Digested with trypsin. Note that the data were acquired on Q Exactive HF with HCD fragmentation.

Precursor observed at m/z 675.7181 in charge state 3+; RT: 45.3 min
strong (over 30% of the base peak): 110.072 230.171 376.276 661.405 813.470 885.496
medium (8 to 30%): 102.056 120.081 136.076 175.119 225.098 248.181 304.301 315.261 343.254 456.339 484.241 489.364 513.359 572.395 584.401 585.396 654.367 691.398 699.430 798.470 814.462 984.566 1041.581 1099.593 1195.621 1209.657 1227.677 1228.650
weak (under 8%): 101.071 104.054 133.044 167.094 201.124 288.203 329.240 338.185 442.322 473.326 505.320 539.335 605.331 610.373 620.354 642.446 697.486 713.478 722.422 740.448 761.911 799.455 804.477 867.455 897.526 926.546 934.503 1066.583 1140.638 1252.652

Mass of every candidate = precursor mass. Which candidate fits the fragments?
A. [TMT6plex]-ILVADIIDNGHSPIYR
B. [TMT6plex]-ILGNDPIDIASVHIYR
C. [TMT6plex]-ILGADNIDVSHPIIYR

Answer: C
The b and y ions that match come to 4 for A, 5 for B and 17 for C.

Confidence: secure
Marked peaks:
175.119,y1
338.185,y2
661.405,y5
798.470,y6
885.496,y7
984.566,y8
1099.593,y9
343.254,b1
456.339,b2
513.359,b3
584.401,b4
699.430,b5
813.470,b6
926.546,b7
1041.581,b8
1140.638,b9
1227.677,b10
1209.657,b10-H2O
315.261,a1
225.098,int. SH
110.072,H immonium
136.076,Y immonium
230.171,whole tag